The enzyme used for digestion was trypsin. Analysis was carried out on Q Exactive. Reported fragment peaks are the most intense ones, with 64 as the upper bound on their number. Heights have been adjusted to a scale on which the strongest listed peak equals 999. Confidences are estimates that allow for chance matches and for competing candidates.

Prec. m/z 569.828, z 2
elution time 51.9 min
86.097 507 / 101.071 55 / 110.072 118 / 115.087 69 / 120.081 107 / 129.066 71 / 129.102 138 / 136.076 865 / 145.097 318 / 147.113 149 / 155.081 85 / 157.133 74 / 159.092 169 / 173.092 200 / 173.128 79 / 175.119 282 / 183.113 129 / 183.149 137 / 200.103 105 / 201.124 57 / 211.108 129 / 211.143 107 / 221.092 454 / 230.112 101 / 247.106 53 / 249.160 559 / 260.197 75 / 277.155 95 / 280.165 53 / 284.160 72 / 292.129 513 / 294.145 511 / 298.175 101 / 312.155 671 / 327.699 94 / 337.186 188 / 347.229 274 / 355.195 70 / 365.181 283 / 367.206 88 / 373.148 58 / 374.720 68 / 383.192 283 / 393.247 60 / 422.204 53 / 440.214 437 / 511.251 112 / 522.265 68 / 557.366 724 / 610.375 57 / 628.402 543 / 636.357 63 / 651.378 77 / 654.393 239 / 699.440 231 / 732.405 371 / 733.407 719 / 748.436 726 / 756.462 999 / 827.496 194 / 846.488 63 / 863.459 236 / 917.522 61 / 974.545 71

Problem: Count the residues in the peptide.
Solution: A total of 12 residues.

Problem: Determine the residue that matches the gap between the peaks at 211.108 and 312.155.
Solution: The step is 101.047; threonine (T) has residue mass 101.048 and matches it.

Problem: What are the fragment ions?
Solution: [(86.097, "immonium L/I"), (101.071, "immonium Q"), (129.066, "AG internal"), (129.102, "y(1)-H2O"), (145.097, "TA-CO internal"), (147.113, "y(1)"), (155.081, "TA-H2O internal"), (173.092, "TA internal"), (173.128, "VT-CO internal"), (183.113, "a(2)"), (183.149, "PL-CO internal"), (200.103, "AGA internal"), (201.124, "VT internal"), (211.108, "b(2)"), (211.143, "PL internal"), (230.112, "TAG internal"), (260.197, "y(2)"), (280.165, "PLS-H2O internal"), (284.160, "a(3)"), (294.145, "b(3)-H2O"), (298.175, "PLS internal"), (312.155, "b(3)"), (347.229, "y(3)"), (355.195, "a(4)"), (365.181, "b(4)-H2O"), (383.192, "b(4)"), (422.204, "b(5)-H2O"), (440.214, "b(5)"), (511.251, "b(6)"), (557.366, "y(5)"), (628.402, "y(6)"), (699.440, "y(7)"), (756.462, "y(8)"), (827.496, "y(9)")]

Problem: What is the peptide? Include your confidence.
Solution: [Gln->pyro-Glu]-QVTAGAAPLSLK
How sure: high, 99%

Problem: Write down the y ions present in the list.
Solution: y1, y2, y3, y5, y6, y7, y8 and y9.